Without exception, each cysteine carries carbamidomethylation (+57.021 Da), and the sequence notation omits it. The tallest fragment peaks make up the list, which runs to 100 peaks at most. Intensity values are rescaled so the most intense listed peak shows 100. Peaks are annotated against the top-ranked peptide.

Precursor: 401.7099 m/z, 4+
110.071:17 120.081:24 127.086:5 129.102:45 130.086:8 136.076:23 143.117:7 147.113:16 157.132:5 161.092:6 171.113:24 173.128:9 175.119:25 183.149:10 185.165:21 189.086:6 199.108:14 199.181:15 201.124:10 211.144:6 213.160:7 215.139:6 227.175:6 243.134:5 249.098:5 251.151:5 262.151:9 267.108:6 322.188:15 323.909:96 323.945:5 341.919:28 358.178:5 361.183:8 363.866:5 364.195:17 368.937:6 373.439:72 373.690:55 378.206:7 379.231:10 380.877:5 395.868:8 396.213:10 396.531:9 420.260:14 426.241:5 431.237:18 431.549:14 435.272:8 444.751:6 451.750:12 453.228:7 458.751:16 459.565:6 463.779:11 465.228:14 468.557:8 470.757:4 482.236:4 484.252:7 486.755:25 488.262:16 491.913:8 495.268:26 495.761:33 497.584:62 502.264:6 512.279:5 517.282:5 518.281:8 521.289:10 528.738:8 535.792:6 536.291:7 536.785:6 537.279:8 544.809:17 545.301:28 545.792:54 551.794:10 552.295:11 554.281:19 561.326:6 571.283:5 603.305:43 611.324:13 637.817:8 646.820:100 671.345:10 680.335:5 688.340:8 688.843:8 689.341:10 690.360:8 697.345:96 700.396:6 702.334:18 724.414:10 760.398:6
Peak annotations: {"110.071": "imm(H)", "120.081": "imm(F)", "175.119": "y1", "183.149": "a2", "211.144": "b2", "322.188": "y2", "364.195": "y9³⁺", "373.439": "y13⁴⁺", "373.690": "y13⁴⁺ iso1", "431.549": "y11³⁺", "435.272": "y3", "451.750": "y7²⁺", "465.228": "y12³⁺", "486.755": "y8-NH3²⁺", "495.268": "y8²⁺", "497.584": "y13³⁺", "536.785": "y9-H2O²⁺", "537.279": "y9-NH3²⁺", "545.792": "y9²⁺", "603.305": "y10²⁺", "637.817": "y11-H2O²⁺", "646.820": "y11²⁺", "688.340": "y12-H2O²⁺", "688.843": "y12-H2O²⁺ iso1", "689.341": "y12-H2O²⁺ iso2", "697.345": "y12²⁺", "702.334": "b7"}
Ranked matches:
  IPTSDTSSRSHIFR	high, 99%
Modifications: none; Molecular formula: C68H110N22O23; Monoisotopic mass: 1602.8114 Da; Error: -0.6 ppm; Intensity explained: 48%; Backbone bonds with an ion: 10 of 13; Neutral mass: 1602.810 Da; Residues whose order the peaks leave open: S8-H11

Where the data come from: Recorded for this sample: run type: standard. Fragmentation = HCD. Source: synthetic peptides.